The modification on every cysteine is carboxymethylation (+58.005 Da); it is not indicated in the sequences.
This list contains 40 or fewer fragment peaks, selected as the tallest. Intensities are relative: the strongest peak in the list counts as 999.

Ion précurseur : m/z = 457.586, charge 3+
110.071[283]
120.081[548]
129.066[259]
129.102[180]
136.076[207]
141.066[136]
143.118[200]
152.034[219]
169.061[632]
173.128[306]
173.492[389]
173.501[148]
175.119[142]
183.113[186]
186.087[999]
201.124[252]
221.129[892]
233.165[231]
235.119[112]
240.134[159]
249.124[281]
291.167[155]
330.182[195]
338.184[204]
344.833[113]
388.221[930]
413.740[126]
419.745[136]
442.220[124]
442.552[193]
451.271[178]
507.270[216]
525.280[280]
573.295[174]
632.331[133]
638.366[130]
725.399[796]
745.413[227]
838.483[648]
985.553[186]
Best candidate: GQVTFLSIHPSGK (confidence 99%)
PTMs: none | Elemental formula: C62H99N17O18 | Calculated mass: 1369.7354 Da | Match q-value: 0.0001 | From protein: p21-activated protein kinase-interacting protein 1 (PAK1IP1, Q9NWT1) | Residues: 124-136 | Organism: Homo sapiens | Neutral mass: 1369.736 Da
Matched peaks: 186.087: b2 | 388.221: y4 | 221.129: internal TF-CO | 725.399: y7 | 838.483: y8 | 169.061: b2-NH3 | 120.081: imm F | 173.128: internal VT-CO | 110.071: imm H | 249.124: internal TF | 525.280: y5 | 201.124: internal VT | 507.270: y5-H2O | 338.184: internal SIH | 183.113: internal VT-H2O | 985.553: y9 | 129.102: y1-H2O | 451.271: internal LSIH | 291.167: y3 | 419.745: y8^2+ | 638.366: y6 | 235.119: internal HP

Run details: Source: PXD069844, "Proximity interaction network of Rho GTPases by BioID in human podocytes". The sample was sourced from Homo sapiens. Sample conditions: material: immortalized podocytes, streptavidin pulldown; treatment: BioID bait Rac1; genotype: nucleotide-free mutant. Digestion protease: trypsin. MS used: Orbitrap Fusion.